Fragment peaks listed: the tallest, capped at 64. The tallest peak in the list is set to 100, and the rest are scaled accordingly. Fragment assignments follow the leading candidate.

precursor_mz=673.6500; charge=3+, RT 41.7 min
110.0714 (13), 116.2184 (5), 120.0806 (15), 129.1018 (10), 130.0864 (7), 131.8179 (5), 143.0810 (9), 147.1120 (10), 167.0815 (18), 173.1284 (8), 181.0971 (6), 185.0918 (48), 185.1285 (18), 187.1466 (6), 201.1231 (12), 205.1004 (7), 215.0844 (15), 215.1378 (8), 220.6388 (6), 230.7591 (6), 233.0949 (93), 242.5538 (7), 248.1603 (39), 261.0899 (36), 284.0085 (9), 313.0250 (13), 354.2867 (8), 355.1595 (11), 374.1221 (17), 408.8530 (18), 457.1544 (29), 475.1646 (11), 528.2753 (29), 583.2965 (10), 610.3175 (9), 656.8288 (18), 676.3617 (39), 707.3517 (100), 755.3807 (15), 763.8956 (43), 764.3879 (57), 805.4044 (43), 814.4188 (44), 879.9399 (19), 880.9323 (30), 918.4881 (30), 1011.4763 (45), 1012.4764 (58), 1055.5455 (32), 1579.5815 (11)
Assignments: {"y1": 147.1120, "y2": 248.1603, "y6": 676.3617, "y7": 805.4044, "y8": 918.4881, "y9": 1055.5455, "y9++": 528.2753, "y11++": 656.8288, "y12++": 707.3517, "y13++": 763.8956, "y14++": 814.4188, "y15++": 879.9399, "b2": 261.0899, "y1-H2O": 129.1018, "y1-NH3": 130.0864, "y10-H2O++": 583.2965, "y13-NH3++": 755.3807, "b3-H2O": 374.1221, "b4-H2O": 475.1646, "a2": 233.0949, "int VT-CO": 173.1284, "int VT": 201.1231, "int TL": 215.1378, "imm H": 110.0714}
Best candidate: EMMTLTEQHLESQNVTK
Match probability: 0.90
Modified residues: none
Monoisotopic mass: 2017.9449 Da
Error: -8.3 ppm
Matched intensity: 59%
Taxon: Homo sapiens
Order taken from the database: E1-M2, E7-Q8, S12-V15

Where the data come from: The biological material was derived from Homo sapiens. How were the ions fragmented? By HCD.